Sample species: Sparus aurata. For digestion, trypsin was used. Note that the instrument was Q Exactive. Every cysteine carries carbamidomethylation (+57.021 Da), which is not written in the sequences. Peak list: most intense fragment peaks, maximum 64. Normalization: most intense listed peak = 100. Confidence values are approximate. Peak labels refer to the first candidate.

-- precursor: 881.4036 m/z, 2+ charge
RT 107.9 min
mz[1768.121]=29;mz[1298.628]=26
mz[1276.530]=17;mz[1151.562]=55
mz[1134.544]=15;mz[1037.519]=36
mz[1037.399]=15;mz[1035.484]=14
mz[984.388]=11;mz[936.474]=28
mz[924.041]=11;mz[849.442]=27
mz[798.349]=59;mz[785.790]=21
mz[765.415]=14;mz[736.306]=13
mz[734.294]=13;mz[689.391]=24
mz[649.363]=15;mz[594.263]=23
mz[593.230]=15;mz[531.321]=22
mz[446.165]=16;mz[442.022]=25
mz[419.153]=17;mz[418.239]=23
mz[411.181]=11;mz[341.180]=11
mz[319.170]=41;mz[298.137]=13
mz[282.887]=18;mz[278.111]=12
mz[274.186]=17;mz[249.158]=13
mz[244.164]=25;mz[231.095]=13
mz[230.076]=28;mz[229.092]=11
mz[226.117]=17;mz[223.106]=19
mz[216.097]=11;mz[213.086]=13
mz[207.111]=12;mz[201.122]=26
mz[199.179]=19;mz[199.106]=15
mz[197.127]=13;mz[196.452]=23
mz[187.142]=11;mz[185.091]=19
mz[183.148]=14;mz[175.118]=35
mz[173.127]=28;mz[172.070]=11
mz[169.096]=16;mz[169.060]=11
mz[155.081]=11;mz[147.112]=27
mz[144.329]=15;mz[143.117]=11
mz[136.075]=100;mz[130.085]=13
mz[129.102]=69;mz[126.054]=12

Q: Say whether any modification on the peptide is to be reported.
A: None to report.

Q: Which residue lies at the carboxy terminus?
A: Residue: arginine (R).

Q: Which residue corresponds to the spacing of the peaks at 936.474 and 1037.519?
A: The residue matching the gap of 101.045 is threonine (T), residue mass 101.048.

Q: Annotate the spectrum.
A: 175.118 (y1 +R) | 274.186 (y2 +V) | 649.363 (y5 +FEV) | 849.442 (y7 +AE) | 936.474 (y8 +S) | 1037.519 (y9 +T) | 1151.562 (y10 +N) | 1298.628 (y11 +F) | 1134.544 (y10-17) | 169.060 (b2-18) | 446.165 (b4-18) | 593.230 (b5-18) | 136.075 (Imm-Y)

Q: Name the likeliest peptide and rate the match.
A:
1. EGYNFNTSAEFEVVR (0.99)

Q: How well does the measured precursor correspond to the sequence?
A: The error is -4.5 ppm, given a calculated m/z of 881.4076.

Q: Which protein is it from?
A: Actin related protein 1B (ACTR1A, A0A671VYM3), residues 205 to 219.

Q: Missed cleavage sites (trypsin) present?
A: No.